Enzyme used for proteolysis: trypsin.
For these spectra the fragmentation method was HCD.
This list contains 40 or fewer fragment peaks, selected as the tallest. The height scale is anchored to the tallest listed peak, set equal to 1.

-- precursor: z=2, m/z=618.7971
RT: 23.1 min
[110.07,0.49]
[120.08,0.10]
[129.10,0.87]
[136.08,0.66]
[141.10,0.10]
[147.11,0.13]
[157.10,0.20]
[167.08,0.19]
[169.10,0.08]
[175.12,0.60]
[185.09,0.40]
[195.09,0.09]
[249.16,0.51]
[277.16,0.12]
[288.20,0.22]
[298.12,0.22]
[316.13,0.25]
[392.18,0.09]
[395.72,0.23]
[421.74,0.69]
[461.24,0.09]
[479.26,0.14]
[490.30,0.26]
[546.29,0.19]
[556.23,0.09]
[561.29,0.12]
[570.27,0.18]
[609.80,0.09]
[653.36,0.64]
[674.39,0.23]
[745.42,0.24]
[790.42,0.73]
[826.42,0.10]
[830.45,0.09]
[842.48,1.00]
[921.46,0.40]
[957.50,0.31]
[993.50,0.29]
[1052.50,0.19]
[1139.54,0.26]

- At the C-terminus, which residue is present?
  Residue: arginine (R).

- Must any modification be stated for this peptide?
  No, none to report.

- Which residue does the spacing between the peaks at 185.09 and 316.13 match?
  The two peaks differ by 131.04; this matches methionine (M), residue mass 131.04.

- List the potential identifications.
  1. PSMMHYTITR, 0.99

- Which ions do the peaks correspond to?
  790.42 is y6 | 136.08 is imm. Y | 653.36 is y5 | 175.12 is y1 | 110.07 is imm. H | 185.09 is b2 | 921.46 is y7 | 1139.54 is y9 | 490.30 is y4 | 316.13 is b3 | 395.72 is y6++ | 298.12 is b3-H2O | 157.10 is a2 | 167.08 is b2-H2O | 1052.50 is y8 | 570.27 is y9++ | 461.24 is y7++

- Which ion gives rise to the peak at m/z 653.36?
  The annotation at m/z 653.36 is y5, which stands for the last 5 residues (YTITR), charge 1+.

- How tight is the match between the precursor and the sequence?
  The calculated value is m/z 618.7968, and the resulting error is +0.4 ppm.

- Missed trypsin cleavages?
  Count: 0.

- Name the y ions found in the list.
  y1, y4, y5, y6, y7, y8 and y9.